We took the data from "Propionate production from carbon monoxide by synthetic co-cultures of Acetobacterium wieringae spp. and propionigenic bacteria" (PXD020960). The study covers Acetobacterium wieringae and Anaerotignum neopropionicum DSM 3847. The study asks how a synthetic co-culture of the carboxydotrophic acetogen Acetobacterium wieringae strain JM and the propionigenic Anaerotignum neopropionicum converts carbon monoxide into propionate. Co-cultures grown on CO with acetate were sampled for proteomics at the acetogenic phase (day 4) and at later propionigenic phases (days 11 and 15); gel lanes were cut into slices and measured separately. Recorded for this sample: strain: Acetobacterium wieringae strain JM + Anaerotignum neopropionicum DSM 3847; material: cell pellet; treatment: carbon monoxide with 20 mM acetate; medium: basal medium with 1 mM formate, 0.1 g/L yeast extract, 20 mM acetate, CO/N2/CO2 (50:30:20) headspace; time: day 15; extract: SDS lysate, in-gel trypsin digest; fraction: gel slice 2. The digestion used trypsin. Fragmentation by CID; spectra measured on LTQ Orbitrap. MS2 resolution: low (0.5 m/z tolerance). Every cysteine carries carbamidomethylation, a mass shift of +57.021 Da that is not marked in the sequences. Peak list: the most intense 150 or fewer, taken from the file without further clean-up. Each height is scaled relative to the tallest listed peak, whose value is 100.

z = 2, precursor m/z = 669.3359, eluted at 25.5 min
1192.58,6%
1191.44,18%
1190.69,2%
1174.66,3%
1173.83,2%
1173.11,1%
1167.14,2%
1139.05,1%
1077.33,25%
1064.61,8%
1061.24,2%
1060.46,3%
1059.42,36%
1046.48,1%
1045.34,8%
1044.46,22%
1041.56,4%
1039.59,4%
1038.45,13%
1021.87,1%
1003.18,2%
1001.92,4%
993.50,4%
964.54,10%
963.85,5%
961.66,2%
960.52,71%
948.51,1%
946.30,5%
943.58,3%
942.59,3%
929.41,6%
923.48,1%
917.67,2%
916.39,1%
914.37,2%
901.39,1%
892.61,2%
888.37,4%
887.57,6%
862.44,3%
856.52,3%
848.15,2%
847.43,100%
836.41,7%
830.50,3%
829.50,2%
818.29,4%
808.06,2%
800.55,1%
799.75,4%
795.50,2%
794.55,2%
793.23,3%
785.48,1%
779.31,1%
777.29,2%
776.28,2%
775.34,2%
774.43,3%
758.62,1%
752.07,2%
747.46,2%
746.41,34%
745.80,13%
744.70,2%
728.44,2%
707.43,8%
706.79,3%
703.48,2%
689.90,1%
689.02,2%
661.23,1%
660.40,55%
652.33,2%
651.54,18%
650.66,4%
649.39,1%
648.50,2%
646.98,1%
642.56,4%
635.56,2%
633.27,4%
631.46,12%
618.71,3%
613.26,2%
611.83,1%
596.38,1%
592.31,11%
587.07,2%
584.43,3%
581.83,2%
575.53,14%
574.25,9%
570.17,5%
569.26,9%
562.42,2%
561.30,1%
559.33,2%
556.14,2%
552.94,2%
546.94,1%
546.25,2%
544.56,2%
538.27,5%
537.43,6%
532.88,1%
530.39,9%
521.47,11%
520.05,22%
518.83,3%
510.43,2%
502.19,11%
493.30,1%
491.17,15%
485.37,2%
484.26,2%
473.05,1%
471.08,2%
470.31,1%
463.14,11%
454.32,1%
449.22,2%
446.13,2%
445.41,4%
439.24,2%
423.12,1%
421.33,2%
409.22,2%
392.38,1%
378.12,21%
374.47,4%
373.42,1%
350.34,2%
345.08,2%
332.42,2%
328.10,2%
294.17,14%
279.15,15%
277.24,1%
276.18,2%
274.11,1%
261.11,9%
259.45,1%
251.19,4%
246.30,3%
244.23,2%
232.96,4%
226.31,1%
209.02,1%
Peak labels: a2 at 251.19, y2 or b2-H2O at 261.11, b2 at 279.15, b3 at 378.12, a4 at 463.14, b4 at 491.17, y4 at 502.19, y9-H2O^2 at 521.47, y9^2 at 530.39, b5-H2O at 574.25, b5 at 592.31, y5 at 631.46, precursor-H2O^2 at 660.40, b6 at 707.43, y6 at 746.41, y6+i at 747.46, b7-H2O at 818.29, y7-H2O at 829.50, b7 at 836.41, y7 at 847.43, y8-H2O at 942.59, y8 at 960.52, y8+i at 961.66, b8 at 964.54, y9-H2O at 1041.56, y9 at 1059.42, b9 at 1077.33, b10 at 1191.44, b10+i at 1192.58
Best match: YDVLTDEQINK
Est. probability: 99%
Formula: C58H92N14O22; Theoretical neutral mass: 1336.6511 Da; Mass error: +4.6 ppm; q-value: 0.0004; Source protein: Methyltransferase (mtgB, A0A5D0WHW4); Organism: Acetobacterium wieringae; Observed mass: 1336.657 Da; Residues whose order the peaks leave open: Y1-D2